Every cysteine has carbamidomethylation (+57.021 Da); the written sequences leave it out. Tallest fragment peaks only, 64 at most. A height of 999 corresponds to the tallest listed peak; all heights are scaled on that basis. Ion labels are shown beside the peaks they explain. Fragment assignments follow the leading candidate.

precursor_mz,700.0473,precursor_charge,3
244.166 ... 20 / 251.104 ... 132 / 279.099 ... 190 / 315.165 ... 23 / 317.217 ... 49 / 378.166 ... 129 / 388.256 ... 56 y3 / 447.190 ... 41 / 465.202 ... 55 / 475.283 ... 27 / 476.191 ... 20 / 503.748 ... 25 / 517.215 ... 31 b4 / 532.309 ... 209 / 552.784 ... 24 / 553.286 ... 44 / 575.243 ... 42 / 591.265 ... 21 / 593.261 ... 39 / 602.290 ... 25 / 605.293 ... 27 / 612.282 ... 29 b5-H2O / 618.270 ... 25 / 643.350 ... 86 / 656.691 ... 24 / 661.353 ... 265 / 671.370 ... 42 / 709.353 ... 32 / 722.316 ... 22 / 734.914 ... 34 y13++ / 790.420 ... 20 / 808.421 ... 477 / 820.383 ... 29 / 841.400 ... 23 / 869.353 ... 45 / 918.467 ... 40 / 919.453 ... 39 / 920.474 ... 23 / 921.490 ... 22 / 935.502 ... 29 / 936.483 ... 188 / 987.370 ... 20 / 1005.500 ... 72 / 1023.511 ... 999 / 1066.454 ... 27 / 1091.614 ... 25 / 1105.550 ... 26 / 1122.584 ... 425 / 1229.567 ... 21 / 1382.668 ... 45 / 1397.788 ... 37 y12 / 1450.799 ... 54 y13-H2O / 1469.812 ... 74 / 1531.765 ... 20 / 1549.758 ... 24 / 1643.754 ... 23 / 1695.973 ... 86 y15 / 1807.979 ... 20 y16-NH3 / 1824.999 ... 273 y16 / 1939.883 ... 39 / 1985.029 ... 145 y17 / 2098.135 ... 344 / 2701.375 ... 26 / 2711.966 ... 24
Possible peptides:
1) LCENIAGHLKDAQIFIQK [45%]
2) LCENIAGHLKDAQLFIQK [45%]
Leucine and isoleucine cannot be told apart here.
Likely also present: DYVSQFEGSALGK, 2+, precursor 700.84. Ions: b2 279.099, y3 317.217, b3 378.166, b4 465.202, y6 532.309, b5 593.261, y7 661.353, y8 808.421, y9 936.483, y10 1023.511, y11 1122.584

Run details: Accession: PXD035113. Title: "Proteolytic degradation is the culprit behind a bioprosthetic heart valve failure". This one is from Homo sapiens. The proteins had been digested by trypsin. Tandem mass spectra were obtained on maXis.